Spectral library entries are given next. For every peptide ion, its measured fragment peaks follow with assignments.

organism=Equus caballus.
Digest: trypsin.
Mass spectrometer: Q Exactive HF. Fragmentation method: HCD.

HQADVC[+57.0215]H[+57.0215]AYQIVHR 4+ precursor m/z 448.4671
- 101.071 | 24 immonium Q
- 102.055 | 9
- 110.071 | 86 immonium H
- 120.081 | 27
- 129.102 | 100
- 130.086 | 22
- 133.043 | 8 immonium C(cam)
- 136.076 | 54 immonium Y
- 141.066 | 11
- 141.102 | 9
- 143.118 | 53
- 147.113 | 25
- 155.093 | 10
- 159.076 | 14
- 167.093 | 42
- 175.119 | 62 y1
- 185.165 | 9
- 186.123 | 16
- 187.107 | 11
- 197.128 | 14
- 201.123 | 7
- 204.134 | 30
- 218.150 | 12
- 237.134 | 12
- 249.098 | 13 b2-NH3
- 260.143 | 10
- 261.155 | 8
- 266.125 | 26 b2
- 289.144 | 12
- 291.167 | 10
- 294.164 | 9 y2-H2O
- 295.149 | 8 y2-NH3
- 312.178 | 53 y2
- 411.246 | 54 y3
- 415.725 | 9
- 433.233 | 8
- 433.567 | 9
- 439.182 | 7
- 452.188 | 20 b4
- 453.187 | 42 b7++
- 459.743 | 22
- 460.254 | 7
- 468.268 | 11
- 488.255 | 13
- 488.701 | 45 b8++
- 491.246 | 16
- 524.332 | 19 y4
- 536.291 | 12
- 555.227 | 9
- 556.229 | 10
- 561.226 | 7 b9-H2O++
- 570.234 | 24 b9++
- 574.302 | 35
- 578.749 | 20
- 585.315 | 8
- 609.820 | 27
- 634.266 | 19 b10++
- 677.310 | 8
- 683.356 | 71
- 690.371 | 9
- 711.285 | 16 b6
- 761.400 | 8
- 830.435 | 9
- 894.441 | 11
Estimated confidence: 90%

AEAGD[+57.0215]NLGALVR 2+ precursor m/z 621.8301
- 101.071 | 15
- 102.055 | 13 immonium E
- 110.072 | 31
- 120.081 | 39
- 129.102 | 67
- 130.087 | 18
- 136.076 | 32
- 141.102 | 13
- 143.118 | 70
- 145.061 | 10
- 147.113 | 25
- 155.081 | 20
- 158.093 | 11 y1-NH3
- 159.076 | 19
- 167.079 | 16
- 167.093 | 10
- 171.113 | 12
- 173.092 | 37 a2
- 173.128 | 10
- 175.119 | 56 y1
- 183.149 | 15
- 184.108 | 21
- 185.166 | 11
- 186.124 | 11
- 197.128 | 12
- 199.181 | 20
- 200.139 | 14
- 201.087 | 44 b2
- 201.122 | 10
- 204.135 | 20
- 215.138 | 11
- 226.120 | 9
- 228.135 | 14
- 230.077 | 12
- 240.134 | 9
- 242.149 | 15 int(LGA)
- 256.203 | 12
- 257.106 | 10
- 258.087 | 9
- 258.144 | 10
- 260.197 | 14
- 261.972 | 24
- 285.101 | 20
- 286.085 | 35
- 301.130 | 14
- 303.112 | 25
- 414.245 | 11
- 437.220 | 16
- 515.331 | 55 y5
- 600.310 | 14
- 612.831 | 26
- 617.339 | 18
- 628.417 | 15 y6
- 641.373 | 9
- 682.820 | 13
- 698.399 | 15
- 742.462 | 17 y7
- 795.449 | 21
- 827.473 | 100
- 846.886 | 9
- 914.510 | 12 y8
- 940.561 | 30
- 971.529 | 35 y9
- 1042.564 | 40 y10
Estimated confidence: 90%